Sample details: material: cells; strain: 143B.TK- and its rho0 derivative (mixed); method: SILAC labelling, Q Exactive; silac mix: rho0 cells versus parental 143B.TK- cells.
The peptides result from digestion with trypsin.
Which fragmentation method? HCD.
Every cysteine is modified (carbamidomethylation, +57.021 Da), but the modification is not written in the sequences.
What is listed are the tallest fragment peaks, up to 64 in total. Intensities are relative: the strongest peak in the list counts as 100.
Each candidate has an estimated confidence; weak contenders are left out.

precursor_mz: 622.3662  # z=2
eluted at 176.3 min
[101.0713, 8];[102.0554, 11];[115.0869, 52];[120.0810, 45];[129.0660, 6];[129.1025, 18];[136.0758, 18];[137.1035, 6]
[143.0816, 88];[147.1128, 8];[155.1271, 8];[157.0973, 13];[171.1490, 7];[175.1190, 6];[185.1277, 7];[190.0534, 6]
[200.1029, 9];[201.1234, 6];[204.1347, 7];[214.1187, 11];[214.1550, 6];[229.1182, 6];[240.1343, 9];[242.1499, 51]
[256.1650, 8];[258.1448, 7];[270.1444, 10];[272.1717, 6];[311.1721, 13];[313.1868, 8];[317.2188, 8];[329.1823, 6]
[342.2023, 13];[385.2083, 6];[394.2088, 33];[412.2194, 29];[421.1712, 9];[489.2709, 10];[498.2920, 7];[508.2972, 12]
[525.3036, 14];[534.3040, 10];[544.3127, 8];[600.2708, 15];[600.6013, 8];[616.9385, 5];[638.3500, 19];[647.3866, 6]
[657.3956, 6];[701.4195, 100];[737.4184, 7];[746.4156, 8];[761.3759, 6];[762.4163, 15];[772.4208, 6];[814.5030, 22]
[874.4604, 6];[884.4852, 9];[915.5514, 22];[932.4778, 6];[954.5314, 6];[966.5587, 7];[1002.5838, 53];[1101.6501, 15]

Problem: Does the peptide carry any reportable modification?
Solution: Yes. Present: carbamylation on the N-terminus.

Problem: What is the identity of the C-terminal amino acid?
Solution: Lysine, symbol K.

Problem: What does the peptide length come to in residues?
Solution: Peptide length = 12 residues.

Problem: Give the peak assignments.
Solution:
147.1128: y1 +K
204.1347: y2 +G
317.2188: y3 +L
701.4195: y7
814.5030: y8 +L
915.5514: y9 +T
1002.5838: y10 +S
1101.6501: y11 +V
143.0816: b1 +[Carbamyl]-V
242.1499: b2 +V
329.1823: b3 +S
129.1025: y1-H2O
311.1721: b3-H2O
412.2194: b4-H2O
525.3036: b5-H2O
115.0869: a1
214.1550: a2
201.1234: int TV
385.2083: int PSTV
498.2920: int PSTVL

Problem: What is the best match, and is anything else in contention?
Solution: [Carbamyl]-VVSTLPSTVLGK (confidence 0.99)